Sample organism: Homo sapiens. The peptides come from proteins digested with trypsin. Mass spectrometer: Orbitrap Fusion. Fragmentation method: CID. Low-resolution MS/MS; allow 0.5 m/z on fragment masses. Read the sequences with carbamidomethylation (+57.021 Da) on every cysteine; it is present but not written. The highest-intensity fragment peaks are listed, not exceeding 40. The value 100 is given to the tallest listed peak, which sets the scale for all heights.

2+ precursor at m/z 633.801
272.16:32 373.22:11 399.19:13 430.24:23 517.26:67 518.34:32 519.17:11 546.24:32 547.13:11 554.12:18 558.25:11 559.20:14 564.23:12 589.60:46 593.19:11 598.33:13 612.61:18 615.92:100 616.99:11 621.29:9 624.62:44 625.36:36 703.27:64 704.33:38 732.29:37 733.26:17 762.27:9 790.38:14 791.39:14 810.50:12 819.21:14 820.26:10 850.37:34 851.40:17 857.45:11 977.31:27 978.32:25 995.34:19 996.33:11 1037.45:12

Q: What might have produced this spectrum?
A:
#1 ETWFWSGTPR | 99%

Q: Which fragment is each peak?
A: 272.16 (y2); 373.22 (y3); 430.24 (y4); 517.26 (y5); 703.27 (y6); 850.37 (y7); 564.23 (b4); 995.34 (b8); 399.19 (b3-H2O); 546.24 (b4-H2O); 732.29 (b5-H2O); 977.31 (b8-H2O); 624.62 (precursor-H2O²⁺); 547.13 (b4-H2O iso1); 704.33 (y6 iso1); 733.26 (b5-H2O iso1); 851.40 (y7 iso1); 996.33 (b8 iso1)

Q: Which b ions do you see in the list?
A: b4 and b8.